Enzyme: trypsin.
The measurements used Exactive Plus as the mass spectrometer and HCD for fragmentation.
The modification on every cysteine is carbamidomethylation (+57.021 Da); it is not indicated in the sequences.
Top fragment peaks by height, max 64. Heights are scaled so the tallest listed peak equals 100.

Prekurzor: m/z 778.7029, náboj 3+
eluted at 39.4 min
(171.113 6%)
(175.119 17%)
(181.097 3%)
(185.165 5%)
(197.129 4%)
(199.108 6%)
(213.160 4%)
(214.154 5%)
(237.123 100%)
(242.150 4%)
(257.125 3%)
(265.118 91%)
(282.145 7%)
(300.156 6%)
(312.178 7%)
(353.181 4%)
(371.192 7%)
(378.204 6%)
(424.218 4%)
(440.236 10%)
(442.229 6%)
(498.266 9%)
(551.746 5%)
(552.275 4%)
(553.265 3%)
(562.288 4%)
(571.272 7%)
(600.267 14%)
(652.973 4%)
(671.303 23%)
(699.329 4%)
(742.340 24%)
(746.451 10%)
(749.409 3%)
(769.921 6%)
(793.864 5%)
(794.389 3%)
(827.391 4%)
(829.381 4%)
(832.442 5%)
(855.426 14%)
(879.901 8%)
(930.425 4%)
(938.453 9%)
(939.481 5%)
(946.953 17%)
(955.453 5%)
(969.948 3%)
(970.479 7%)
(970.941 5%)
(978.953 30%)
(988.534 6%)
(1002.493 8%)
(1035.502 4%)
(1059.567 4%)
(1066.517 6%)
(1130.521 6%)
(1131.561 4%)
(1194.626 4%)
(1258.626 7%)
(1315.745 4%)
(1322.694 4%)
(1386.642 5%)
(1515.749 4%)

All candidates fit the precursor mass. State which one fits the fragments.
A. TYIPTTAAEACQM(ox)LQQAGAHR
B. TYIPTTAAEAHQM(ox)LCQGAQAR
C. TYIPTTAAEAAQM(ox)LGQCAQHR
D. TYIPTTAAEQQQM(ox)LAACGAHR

D, TYIPTTAAEQQQM(ox)LAACGAHR. b and y ions that find a matching peak: 12 for A, 10 for B, 13 for C and 17 for D.

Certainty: 99%
What each peak is: 175.119 (y1), 312.178 (y2), 440.236 (y4), 600.267 (y5), 671.303 (y6), 742.340 (y7), 855.426 (y8), 1130.521 (y10), 1386.642 (y12), 793.864 (y14^2), 829.381 (y15^2), 879.901 (y16^2), 930.425 (y17^2), 978.953 (y18^2), 652.973 (y18^3), 1035.502 (y19^2), 265.118 (b2), 378.204 (b3), 1066.517 (y10-CH4SO), 946.953 (y18-CH4SO^2), 969.948 (y18-H2O^2), 237.123 (a2), 171.113 (internal PT-CO), 181.097 (internal PT-H2O), 199.108 (internal PT), 257.125 (internal QQ), 282.145 (internal PTT-H2O), 300.156 (internal PTT), 371.192 (internal PTTA), 442.229 (internal PTTAA), 571.272 (internal PTTAAE)